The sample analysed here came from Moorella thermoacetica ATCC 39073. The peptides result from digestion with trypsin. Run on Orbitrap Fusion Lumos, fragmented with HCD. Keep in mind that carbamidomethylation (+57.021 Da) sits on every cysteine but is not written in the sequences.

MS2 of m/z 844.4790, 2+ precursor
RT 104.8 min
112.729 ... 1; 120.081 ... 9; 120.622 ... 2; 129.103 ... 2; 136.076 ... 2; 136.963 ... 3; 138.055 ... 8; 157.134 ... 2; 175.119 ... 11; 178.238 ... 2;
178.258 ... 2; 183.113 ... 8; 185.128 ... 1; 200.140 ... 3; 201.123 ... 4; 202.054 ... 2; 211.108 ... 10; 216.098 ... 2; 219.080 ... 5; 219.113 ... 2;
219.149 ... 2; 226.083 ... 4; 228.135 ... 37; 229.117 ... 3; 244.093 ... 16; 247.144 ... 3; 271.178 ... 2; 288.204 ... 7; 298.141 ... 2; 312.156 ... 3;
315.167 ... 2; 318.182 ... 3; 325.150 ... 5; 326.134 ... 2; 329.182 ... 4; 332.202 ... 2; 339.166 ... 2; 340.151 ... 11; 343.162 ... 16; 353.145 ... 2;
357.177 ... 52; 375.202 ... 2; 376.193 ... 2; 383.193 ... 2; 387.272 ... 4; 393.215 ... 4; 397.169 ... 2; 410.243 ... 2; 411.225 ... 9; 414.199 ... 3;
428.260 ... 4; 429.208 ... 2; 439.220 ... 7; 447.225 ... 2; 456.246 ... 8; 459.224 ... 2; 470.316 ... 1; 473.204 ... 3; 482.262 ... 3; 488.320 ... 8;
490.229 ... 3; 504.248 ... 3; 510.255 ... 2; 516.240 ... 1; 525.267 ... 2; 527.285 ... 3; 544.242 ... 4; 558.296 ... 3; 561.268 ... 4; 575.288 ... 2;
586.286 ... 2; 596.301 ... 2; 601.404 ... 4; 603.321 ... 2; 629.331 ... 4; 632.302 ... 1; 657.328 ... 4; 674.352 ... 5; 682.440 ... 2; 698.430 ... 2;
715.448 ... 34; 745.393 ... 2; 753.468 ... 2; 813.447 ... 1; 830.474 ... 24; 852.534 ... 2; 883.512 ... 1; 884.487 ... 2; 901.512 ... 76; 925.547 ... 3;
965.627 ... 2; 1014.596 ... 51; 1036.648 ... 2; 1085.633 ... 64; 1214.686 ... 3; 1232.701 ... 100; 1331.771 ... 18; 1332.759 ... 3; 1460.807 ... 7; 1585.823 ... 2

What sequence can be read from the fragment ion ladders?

The precursor ion at m/z 844.4790 carries charge 2+, so its neutral mass is 1686.943 Da.

Starting from water plus a proton (19.018), the y series reads from the C-terminus:
y1 175.119: +156.101 = R
y2 288.204: +113.085 = L/I
y3 387.272: +99.068 = V
y4 488.320: +101.048 = T
y5 601.404: +113.084 = L/I
y6 715.448: +114.044 = N
y7 830.474: +115.026 = D
y8 901.512: +71.038 = A
y9 1014.596: +113.084 = L/I
y10 1085.633: +71.037 = A
y11 1232.701: +147.068 = F
y12 1331.771: +99.070 = V
y13 1460.807: +129.036 = E
Gap between the last y ion and the whole peptide (MH+): 227.14 = a gap, perhaps A + R, or K + V, or L/I + N, or Q + V

The b series is read from the N-terminus and starts from a proton (1.007):
b2 228.135: +227.128 = a gap, perhaps A + R, or L/I + N, or Q + V
b3 357.177: +129.042 = E
b4 456.246: +99.069 = V
b5 603.321: +147.075 = F
b6 674.352: +71.031 = A

These steps get as far as <gap 227.128>EVFALADNLTVLR, leaving the gaps open. Leu and Ile weigh the same, so both are written L.

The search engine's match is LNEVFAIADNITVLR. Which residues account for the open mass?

- LN: calculated 227.127, observed 227.128
Total: 1686.930 Da calculated, 1686.943 Da from the precursor.

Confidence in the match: very likely
Annotated peaks:
- 120.081: imm. F
- 157.134: internal AI-CO
- 175.119: y1
- 183.113: internal TV-H2O
- 185.128: internal AI
- 200.140: a2
- 201.123: internal TV
- 211.108: b2-NH3
- 216.098: internal NE-CO
- 219.113: internal FA
- 219.149: internal VF-CO
- 226.083: internal NE-H2O
- 228.135: b2
- 229.117: internal EV
- 244.093: internal NE
- 247.144: internal VF
- 271.178: y2-NH3
- 288.204: y2
- 318.182: internal VFA
- 325.150: internal NEV-H2O
- 329.182: a3
- 339.166: b3-H2O
- 340.151: b3-NH3
- 343.162: internal NEV
- 357.177: b3
- 387.272: y3
- 414.199: internal IADN
- 439.220: b4-NH3
- 447.225: internal EVFA
- 456.246: b4
- 488.320: y4
- 490.229: internal NEVF
- 586.286: b5-NH3
- 601.404: y5
- 603.321: b5
- 657.328: b6-NH3
- 674.352: b6
- 715.448: y6
- 813.447: y7-NH3
- 830.474: y7
- 884.487: y8-NH3
- 901.512: y8
- 1014.596: y9
- 1085.633: y10
- 1214.686: y11-H2O
- 1232.701: y11
- 1331.771: y12
- 1460.807: y13